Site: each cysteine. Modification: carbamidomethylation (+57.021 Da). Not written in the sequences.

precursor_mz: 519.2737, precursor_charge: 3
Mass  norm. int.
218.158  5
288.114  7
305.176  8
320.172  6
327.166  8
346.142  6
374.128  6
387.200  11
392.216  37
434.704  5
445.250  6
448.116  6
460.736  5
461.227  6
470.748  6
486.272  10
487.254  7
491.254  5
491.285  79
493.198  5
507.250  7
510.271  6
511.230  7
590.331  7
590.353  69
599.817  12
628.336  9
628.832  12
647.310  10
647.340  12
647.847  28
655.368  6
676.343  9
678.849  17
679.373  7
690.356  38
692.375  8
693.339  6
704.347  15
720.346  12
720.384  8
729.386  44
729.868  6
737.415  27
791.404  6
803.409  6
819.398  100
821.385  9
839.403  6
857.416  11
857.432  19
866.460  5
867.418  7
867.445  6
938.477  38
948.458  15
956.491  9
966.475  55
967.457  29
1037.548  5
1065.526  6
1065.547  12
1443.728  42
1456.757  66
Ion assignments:
YR internal	320.17
y4+	392.22
y9++	491.25
y5+	491.29
y6+	590.35
y12++	647.34
b6+	690.36
y7-NH3+	720.38
y7+	737.42
a7+	791.40
b7+	819.40
y8+	866.46
a8+	938.48
b8-H2O+	948.46
b8+	966.48
a9+	1037.55
b9+	1065.53
y13+	1456.76
Best candidate: VYRVGDEFVVSSAK
Reliability: 99%
PTMs: none
Chemical formula: C70H110N18O22
Backbone bonds with an ion: 8 of 13
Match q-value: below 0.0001
Neutral mass: 1554.799 Da
Residues whose order the peaks leave open: R3-G5, S11-K14

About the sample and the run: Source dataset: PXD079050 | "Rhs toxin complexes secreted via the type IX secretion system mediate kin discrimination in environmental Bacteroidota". The sample was taken from Chryseobacterium nematophagum. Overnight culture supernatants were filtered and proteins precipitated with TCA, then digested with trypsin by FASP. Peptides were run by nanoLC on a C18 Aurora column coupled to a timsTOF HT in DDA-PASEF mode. Peptides were generated by digestion with trypsin. Acquisition was done on timsTOF HT.